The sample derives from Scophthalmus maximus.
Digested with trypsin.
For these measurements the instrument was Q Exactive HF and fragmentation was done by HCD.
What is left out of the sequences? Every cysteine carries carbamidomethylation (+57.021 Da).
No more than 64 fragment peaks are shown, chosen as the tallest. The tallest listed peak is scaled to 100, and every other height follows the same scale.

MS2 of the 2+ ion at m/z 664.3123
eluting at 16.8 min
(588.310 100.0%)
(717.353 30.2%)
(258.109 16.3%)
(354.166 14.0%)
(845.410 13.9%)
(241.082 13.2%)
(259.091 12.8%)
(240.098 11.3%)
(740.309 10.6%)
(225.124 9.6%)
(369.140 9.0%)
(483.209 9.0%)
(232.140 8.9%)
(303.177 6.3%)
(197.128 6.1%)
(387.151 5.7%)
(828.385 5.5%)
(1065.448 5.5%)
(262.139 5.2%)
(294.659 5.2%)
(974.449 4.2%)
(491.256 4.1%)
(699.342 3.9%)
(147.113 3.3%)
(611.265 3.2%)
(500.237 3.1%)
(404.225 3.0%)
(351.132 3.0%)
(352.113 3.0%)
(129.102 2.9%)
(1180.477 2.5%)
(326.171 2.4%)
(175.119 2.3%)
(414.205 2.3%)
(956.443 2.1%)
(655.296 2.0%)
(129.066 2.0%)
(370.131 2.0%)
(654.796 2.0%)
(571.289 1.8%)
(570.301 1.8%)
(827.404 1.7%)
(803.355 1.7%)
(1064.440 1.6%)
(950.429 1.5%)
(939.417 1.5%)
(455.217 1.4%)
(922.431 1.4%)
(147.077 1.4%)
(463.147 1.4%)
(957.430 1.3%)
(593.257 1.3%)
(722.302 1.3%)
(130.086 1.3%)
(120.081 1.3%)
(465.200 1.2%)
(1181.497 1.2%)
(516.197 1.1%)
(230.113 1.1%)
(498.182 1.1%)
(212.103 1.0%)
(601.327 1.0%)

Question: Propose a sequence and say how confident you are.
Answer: [Gln->pyro-Glu]-QLEEQEPSTAGR
Conf.: 99%

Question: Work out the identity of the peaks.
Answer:
y1: 175.119
y2: 232.140
y3: 303.177
y4: 404.225
y5: 491.256
y6: 588.310
y6^2: 294.659
y7: 717.353
y8: 845.410
y9: 974.449
b2: 225.124
b3: 354.166
b4: 483.209
b5: 611.265
b6: 740.309
y6-18: 570.301
y7-18: 699.342
y8-18: 827.404
y8-17: 828.385
y8-18^2: 414.205
y9-18: 956.443
y9-17: 957.430
b4-18: 465.200
b5-18: 593.257
b6-18: 722.302
a2: 197.128
a3: 326.171
a4: 455.217
AG internal: 129.066
TAG-18 internal: 212.103
TAG internal: 230.113
EQ-18 internal: 240.098
EE-18 internal: 241.082
EQ internal: 258.109
EE internal: 259.091
EEQ-18 internal: 369.140
EEQ internal: 387.151
LEEQ internal: 500.237
EEQE internal: 516.197

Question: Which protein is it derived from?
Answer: Flavin-containing monooxygenase (SMAX5B_017607, A0A2U9C3Z0), residues 791 to 802; it is shared, with other genes numbering 1.

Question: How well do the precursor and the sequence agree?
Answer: The error is +3.7 ppm relative to the theoretical m/z of 664.3099.

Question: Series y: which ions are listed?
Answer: y1, y2, y3, y4, y5, y6, y7, y8 and y9.